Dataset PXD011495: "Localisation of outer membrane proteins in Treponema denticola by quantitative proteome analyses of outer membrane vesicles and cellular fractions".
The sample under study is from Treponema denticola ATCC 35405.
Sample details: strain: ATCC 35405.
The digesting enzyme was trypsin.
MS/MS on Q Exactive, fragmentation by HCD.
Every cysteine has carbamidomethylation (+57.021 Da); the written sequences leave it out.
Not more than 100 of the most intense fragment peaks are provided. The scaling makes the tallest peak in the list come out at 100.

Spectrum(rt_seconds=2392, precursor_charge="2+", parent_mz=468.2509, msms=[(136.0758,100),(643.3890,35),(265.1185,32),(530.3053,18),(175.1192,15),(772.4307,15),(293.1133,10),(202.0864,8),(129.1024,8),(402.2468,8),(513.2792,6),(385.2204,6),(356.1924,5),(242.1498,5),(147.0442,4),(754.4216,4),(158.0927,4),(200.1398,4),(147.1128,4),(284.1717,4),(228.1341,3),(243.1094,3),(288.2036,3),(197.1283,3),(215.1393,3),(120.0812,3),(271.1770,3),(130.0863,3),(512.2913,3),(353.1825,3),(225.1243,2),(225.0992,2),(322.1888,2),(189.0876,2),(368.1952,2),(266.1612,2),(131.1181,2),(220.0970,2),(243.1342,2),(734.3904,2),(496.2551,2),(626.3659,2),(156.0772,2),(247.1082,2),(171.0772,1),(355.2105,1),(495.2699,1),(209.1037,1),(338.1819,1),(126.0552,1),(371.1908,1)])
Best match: YEIQNIR (0.99)
Monoisotopic mass: 934.4872 Da; Mass error: +0.0 ppm; Cleavages seen: 6 of 6; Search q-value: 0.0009; Protein: SPFH domain/Band 7 family protein (TDE_0704, Q73PU2); Taxon: Treponema denticola
Labelled peaks: 175.1192 y1+, 288.2036 y2+, 402.2468 y3+, 530.3053 y4+, 643.3890 y5+, 772.4307 y6+, 293.1133 b2+, 158.0927 y1-NH3+, 271.1770 y2-NH3+, 385.2204 y3-NH3+, 512.2913 y4-H2O+, 513.2792 y4-NH3+, 626.3659 y5-NH3+, 754.4216 y6-H2O+, 265.1185 a2+, 200.1398 internal-NI-CO, 215.1393 internal-EI-CO, 225.1243 internal-EI-H2O, 228.1341 internal-NI, 242.1498 internal-IQ, 243.1094 internal-QN, 243.1342 internal-EI, 353.1825 internal-EIQ-H2O, 356.1924 internal-IQN, 371.1908 internal-EIQ, 136.0758 imm(Y)